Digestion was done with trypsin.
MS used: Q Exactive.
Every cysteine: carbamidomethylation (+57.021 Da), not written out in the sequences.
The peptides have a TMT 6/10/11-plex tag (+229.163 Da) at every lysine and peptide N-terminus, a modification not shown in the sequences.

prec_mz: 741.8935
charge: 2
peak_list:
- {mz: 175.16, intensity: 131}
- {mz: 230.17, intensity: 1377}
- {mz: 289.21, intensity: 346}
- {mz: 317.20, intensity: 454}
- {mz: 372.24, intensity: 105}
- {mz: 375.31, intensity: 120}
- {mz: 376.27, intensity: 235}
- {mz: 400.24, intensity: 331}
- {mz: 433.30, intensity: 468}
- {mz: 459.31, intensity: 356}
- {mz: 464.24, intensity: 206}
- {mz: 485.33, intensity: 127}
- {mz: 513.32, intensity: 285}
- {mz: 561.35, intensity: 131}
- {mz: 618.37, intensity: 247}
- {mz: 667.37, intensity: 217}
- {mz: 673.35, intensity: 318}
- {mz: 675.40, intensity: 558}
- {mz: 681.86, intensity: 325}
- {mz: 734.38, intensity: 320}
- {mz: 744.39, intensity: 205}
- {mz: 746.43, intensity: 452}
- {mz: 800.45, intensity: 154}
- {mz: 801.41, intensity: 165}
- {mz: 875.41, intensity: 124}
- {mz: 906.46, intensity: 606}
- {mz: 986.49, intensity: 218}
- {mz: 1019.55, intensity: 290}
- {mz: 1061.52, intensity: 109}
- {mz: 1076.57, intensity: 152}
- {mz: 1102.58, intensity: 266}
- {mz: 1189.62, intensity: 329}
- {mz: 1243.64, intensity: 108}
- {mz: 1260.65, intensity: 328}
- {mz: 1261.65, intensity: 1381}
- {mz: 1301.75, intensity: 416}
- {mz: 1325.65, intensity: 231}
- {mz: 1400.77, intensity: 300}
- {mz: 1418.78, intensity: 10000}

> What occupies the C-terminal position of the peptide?
K (lysine).

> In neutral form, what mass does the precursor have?
Mass (neutral) 1481.772 Da, computed as (m/z − 1.00728) × 2.

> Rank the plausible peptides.
SM[Oxidation]ICAGGQGK - 99%

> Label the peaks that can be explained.
y1: 376.27
y2: 433.30
y3: 561.35
y4: 618.37
y5: 675.40
y6: 746.43
y7: 906.46
y8: 1019.55
b1: 317.20
b2: 464.24
y9-CH4SO: 1102.58
b2-CH4SO: 400.24
b3-CH4SO: 513.32
b4-CH4SO: 673.35
b5-CH4SO: 744.39
b6-CH4SO: 801.41
b8-CH4SO: 986.49
a1: 289.21
intact tag: 230.17